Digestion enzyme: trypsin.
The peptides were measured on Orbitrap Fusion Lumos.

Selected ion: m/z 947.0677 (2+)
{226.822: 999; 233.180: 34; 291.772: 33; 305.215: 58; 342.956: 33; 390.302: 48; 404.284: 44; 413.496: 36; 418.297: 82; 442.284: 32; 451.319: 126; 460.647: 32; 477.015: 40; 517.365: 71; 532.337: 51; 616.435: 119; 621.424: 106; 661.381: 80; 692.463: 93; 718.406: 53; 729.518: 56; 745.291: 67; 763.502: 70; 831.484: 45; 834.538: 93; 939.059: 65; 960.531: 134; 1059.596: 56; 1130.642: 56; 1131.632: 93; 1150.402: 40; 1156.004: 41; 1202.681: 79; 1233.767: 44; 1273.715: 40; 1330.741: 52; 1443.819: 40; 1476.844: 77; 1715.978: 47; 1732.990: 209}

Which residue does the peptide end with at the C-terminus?
It is lysine (K).

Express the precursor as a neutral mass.
Using (m/z − 1.00728) × 2, the mass is 1892.121 Da.

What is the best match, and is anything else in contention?
1) [+304.2071]-LNEGLEVAAAGLK[+304.2071] [0.99]

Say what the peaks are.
{"tag ion": 305.215, "a1": 390.302, "b1": 418.297, "y1": 451.319, "b2": 532.337, "y3": 621.424, "b3": 661.381, "y4": 692.463, "b4": 718.406, "y5": 763.502, "b5": 831.484, "y6": 834.538, "b6": 960.531, "b7": 1059.596, "b8": 1130.642}

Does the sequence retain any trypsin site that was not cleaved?
No, none.

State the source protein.
Uncharacterized protein (Bd0225, Q6MR73), residues 400 to 412.

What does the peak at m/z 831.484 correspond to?
The peak at m/z 831.484 is b5: the first 5 residues (LNEGL), charge 1+.

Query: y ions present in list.
y1, y3, y4, y5 and y6.